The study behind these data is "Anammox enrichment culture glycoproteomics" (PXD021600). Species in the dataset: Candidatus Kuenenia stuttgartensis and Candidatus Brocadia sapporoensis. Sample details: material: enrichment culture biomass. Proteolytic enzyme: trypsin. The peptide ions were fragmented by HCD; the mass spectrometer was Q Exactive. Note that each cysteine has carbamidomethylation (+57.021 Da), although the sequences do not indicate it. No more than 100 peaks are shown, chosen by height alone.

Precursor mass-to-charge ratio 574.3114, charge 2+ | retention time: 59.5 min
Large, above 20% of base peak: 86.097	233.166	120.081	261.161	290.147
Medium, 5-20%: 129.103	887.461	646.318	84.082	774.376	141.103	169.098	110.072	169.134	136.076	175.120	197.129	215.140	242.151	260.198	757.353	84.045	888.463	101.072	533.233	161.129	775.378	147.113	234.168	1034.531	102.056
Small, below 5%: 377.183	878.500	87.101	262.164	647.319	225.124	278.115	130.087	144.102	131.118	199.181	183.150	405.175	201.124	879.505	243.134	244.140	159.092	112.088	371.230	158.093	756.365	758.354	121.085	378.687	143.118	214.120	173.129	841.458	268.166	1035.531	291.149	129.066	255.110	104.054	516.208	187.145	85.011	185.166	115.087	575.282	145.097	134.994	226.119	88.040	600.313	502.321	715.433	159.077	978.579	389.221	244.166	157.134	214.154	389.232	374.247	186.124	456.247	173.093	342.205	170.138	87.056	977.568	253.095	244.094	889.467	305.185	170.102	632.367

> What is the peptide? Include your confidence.
IFIQLQDS(fo)R 0.90

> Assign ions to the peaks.
immonium L/I 86.097 | a2 233.166 | immonium F 120.081 | b2 261.161 | y2 290.147 | y7 887.461 | y5 646.318 | y6 774.376 | y1 175.120 | internal-IQ 242.151 | y6-NH3 757.353 | immonium Q-NH3 84.045 | y7 iso1 888.463 | immonium Q 101.072 | y4 533.233 | y6 iso1 775.378 | a2 iso1 234.168 | y8 1034.531 | immonium L/I iso1 87.101 | b2 iso1 262.164 | y5 iso1 647.319 | y3 405.175 | immonium R-NH3 112.088 | y1-NH3 158.093 | y6-H2O 756.365 | y6-NH3 iso1 758.354 | immonium F iso1 121.085 | y6-H2O^2+ 378.687 | y8 iso1 1035.531 | y2 iso1 291.149 | y4-NH3 516.208 | immonium D 88.040 | internal-FIQ 389.221 | internal-IQ-CO 214.154 | b3 374.247 | internal-QD 244.094 | y7 iso2 889.467